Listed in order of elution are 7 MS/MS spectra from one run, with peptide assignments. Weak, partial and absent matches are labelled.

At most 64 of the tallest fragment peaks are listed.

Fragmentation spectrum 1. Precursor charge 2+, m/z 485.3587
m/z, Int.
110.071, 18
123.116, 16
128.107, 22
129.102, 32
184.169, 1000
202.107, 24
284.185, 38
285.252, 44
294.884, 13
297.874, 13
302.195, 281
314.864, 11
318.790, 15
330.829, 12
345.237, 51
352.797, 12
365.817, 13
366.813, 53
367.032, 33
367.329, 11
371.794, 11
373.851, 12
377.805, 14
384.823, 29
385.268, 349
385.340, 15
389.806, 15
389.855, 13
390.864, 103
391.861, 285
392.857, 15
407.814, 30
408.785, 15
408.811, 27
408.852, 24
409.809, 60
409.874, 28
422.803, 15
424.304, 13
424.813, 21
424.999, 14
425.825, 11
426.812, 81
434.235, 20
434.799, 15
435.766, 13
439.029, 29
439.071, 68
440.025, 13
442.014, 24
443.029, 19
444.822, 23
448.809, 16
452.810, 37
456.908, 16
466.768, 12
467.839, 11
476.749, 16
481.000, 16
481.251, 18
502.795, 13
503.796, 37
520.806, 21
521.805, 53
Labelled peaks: none
ID: no peptide assigned
Observed mass: 968.703 Da

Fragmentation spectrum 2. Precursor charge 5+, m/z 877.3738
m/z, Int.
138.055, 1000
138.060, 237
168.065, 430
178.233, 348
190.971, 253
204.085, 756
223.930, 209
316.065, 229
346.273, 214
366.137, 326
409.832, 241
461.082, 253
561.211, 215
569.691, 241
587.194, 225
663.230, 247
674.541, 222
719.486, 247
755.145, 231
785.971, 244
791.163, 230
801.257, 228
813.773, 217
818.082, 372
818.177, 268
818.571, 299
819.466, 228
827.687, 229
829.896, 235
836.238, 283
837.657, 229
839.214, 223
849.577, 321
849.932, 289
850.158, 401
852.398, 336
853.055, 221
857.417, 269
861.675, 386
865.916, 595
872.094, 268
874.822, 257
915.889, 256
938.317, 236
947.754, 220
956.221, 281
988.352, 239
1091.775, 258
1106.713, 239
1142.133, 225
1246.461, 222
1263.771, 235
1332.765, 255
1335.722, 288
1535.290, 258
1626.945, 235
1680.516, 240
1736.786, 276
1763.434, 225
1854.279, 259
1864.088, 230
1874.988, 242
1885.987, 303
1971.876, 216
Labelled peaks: none
ID: unassigned
Observed mass: 4381.833 Da

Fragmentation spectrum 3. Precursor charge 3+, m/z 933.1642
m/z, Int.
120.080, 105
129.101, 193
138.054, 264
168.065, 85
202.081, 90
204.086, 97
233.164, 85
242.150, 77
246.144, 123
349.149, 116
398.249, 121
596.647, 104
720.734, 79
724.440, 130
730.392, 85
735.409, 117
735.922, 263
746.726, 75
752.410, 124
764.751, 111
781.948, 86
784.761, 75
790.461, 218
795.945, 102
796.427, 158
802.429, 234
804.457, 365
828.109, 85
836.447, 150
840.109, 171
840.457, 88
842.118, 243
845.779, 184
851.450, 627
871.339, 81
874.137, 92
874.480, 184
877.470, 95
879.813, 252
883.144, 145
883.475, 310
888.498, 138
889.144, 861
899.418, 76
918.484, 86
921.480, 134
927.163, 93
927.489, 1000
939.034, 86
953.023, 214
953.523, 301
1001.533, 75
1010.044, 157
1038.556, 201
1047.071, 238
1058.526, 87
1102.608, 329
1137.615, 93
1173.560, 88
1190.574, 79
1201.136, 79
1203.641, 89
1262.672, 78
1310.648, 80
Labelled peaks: 120.080 -> F immonium, 242.150 -> b_2, 246.144 -> y_2, 349.149 -> int SNF, 398.249 -> b_3, 724.440 -> b_6, 735.922 -> b_12^2, 795.945 -> b_13-NH3^2, 804.457 -> b_13^2, 888.498 -> b_15^2, 927.163 -> parent-H2O^3, 927.489 -> parent-NH3^3, 953.023 -> b_16^2, 953.523 -> b_16^2 M+1, 1001.533 -> b_17-NH3^2, 1010.044 -> b_17^2, 1038.556 -> b_18^2, 1102.608 -> b_19^2, 1137.615 -> b_20-NH3^2, 1173.560 -> y_11-NH3, 1190.574 -> y_11
ID: IQRTPKIQVYSRHPAENGKSNFLN (90%)
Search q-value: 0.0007
From protein: Beta-2-microglobulin (B2M, P61769)
Protein positions: 21-44
Observed mass: 2796.471 Da

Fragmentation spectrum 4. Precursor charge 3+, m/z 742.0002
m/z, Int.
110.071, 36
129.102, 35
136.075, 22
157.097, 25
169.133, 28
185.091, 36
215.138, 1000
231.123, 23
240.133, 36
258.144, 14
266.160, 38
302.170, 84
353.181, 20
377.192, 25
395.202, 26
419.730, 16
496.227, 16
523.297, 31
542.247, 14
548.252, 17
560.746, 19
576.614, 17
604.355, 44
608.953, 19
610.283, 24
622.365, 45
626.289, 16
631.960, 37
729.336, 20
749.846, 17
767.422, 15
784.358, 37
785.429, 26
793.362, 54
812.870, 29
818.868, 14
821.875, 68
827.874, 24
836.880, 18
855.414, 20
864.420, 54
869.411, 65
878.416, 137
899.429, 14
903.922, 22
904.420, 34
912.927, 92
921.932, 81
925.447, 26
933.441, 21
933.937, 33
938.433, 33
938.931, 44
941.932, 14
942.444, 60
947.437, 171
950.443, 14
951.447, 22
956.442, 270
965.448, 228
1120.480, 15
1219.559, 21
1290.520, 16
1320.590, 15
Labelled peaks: 157.097 -> a_2, 185.091 -> b_2, 215.138 -> y_2, 258.144 -> a_3, 302.170 -> y_3, 1120.480 -> y_11
ID: SPTSSSRNWTEDMEGGISSPV (60%)
Observed mass: 2222.979 Da

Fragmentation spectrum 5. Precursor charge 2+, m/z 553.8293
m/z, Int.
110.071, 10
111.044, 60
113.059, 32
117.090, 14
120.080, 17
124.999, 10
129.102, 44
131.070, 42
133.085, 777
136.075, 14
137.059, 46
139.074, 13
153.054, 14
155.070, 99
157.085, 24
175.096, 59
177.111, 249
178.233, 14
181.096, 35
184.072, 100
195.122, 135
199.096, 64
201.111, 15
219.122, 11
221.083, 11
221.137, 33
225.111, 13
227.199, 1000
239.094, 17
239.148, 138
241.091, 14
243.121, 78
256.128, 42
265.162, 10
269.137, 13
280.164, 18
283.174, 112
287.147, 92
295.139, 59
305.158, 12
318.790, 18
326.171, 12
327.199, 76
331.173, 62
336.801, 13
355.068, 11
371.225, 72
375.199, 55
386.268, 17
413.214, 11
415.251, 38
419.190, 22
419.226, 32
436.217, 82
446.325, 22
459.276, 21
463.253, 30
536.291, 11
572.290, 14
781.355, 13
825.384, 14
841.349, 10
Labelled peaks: none
ID: no confident match
Observed mass: 1105.644 Da

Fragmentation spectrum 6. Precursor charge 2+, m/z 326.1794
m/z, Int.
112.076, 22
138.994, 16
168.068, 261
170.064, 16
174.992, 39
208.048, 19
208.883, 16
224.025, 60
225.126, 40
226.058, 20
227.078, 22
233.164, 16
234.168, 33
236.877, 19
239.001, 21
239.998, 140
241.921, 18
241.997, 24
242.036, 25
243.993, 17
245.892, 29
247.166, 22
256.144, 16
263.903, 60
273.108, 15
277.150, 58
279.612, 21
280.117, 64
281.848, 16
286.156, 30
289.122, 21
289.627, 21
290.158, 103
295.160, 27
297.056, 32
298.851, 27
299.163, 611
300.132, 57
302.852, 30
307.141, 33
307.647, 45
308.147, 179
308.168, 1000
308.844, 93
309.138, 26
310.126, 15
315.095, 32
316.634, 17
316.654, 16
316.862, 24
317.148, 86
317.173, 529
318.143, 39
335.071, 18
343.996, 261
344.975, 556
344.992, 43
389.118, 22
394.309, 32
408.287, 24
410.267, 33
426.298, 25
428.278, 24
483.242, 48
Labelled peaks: none
ID: no peptide assigned
Observed mass: 650.344 Da

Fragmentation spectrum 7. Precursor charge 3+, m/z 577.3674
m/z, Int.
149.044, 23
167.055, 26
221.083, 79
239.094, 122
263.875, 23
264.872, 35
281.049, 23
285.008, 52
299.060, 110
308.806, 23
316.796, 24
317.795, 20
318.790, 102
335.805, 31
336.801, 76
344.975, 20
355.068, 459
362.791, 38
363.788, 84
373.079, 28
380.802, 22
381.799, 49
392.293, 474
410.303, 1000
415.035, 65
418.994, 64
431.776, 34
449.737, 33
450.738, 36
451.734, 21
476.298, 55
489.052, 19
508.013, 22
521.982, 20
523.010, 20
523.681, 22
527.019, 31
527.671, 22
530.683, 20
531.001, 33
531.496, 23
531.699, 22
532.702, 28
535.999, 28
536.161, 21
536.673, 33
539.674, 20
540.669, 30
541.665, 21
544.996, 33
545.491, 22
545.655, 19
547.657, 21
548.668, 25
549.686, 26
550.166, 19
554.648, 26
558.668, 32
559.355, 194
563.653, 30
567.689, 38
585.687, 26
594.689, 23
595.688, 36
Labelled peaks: none
ID: none found
Observed mass: 1729.080 Da

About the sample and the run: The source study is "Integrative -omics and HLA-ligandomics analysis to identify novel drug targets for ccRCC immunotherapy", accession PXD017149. The sample was prepared from Homo sapiens. HLA class I (W6/32) and class II (Tü39, L243) peptide complexes immunoaffinity purified from tissue; peptides analysed by reversed-phase nanoLC-MS/MS on LTQ Orbitrap, five technical replicates per sample; Proteome Discoverer search, unspecific cleavage, 5% FDR. Experimental condition: material: tumor tissue; clinical group: clear cell renal cell carcinoma; extract: HLA class II peptides (Tü39 and L243 immunoprecipitation). The peptides went into the measurement without being digested by a protease. Instrument and fragmentation method: LTQ Orbitrap, HCD.